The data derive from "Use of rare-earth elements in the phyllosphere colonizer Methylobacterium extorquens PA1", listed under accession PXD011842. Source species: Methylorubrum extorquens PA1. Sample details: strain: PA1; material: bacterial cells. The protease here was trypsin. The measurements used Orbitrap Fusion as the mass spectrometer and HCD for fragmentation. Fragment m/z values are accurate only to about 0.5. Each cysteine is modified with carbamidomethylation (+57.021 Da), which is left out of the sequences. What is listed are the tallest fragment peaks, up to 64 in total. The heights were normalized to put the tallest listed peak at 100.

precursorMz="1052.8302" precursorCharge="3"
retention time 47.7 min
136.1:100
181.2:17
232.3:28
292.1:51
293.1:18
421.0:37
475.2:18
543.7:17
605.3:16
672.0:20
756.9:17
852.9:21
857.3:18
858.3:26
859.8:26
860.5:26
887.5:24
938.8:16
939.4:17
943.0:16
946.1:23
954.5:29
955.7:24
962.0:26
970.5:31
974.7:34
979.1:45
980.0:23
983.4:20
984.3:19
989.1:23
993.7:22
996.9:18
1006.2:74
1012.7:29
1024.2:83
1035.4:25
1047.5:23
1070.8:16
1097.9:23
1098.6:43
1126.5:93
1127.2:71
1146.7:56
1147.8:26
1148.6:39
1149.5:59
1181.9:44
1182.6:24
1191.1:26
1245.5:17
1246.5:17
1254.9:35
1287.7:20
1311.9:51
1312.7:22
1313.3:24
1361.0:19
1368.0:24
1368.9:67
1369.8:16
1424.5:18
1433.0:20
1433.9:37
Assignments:
232.3  y2 +GR
181.2  y3²⁺ +E
954.5  y8
1182.6  y10 +Q[Deamidated]V
860.5  y16²⁺
938.8  y17²⁺ +R
989.1  y18²⁺ +T
1097.9  y20²⁺ +FA
1126.5  y21²⁺ +G
1254.9  y23²⁺ +QQ
1311.9  y24²⁺ +D
1368.9  y25²⁺ +I
1433.0  y26²⁺ +E
292.1  b2 +YQ
421.0  b3 +E
979.1  b18-H2O²⁺
136.1  immonium Y
ID: YQEIDQQGFATRPGPTQGQ[Deamidated]VTSNYQEGR
Chance of being right: 55%
Runners-up: YQEIDQQGFATRPGPTQ[Deamidated]GQVTSNYQEGR (prob. 15%); YQEIDQQGFATRPGPTQGQVTSN[Deamidated]YQEGR (prob. 15%); YQEIDQQGFATRPGPTQGQVTSNYQ[Deamidated]EGR (prob. 5%)
Too few site-determining ions to place the modification firmly.